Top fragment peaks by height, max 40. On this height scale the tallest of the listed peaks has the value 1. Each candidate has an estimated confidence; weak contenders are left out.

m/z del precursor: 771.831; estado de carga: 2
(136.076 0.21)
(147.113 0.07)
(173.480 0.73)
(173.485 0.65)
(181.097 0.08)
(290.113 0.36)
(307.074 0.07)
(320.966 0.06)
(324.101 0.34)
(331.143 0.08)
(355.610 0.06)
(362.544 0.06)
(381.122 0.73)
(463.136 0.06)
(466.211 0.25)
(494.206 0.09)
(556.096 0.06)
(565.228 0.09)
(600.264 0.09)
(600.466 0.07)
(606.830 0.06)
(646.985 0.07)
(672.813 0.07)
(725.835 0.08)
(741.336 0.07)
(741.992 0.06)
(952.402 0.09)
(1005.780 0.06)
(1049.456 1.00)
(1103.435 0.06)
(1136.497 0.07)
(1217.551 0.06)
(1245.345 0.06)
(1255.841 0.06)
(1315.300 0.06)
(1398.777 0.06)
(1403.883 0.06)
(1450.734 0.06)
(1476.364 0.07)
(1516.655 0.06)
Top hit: YC(cam)GIPSSNVDGDMK
How sure: 0.90
Alternative assignments: none found
Bond coverage: 6 of 13 | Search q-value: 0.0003 | Taxon: Chlamydomonas reinhardtii | Measured neutral mass: 1541.647 Da | Order not fixed by the main ion series: Y1-C2, S6-V9, D10-M13
Interpreted peaks: y10 (1049.456), b3 (381.122), b2 (324.101), a4 (466.211), immonium Y (136.076), y9 (952.402), y5 (565.228), b4 (494.206), int. PSSNVD (600.264), int. C(cam)GI (331.143), y1 (147.113)

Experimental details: The biological source of the sample is Chlamydomonas reinhardtii. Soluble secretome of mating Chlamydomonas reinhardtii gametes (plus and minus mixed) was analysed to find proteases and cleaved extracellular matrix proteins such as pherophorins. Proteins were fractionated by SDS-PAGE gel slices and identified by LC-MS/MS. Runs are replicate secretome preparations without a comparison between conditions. Digestion was done with trypsin. MS2 spectra: HCD, acquired on Orbitrap Fusion.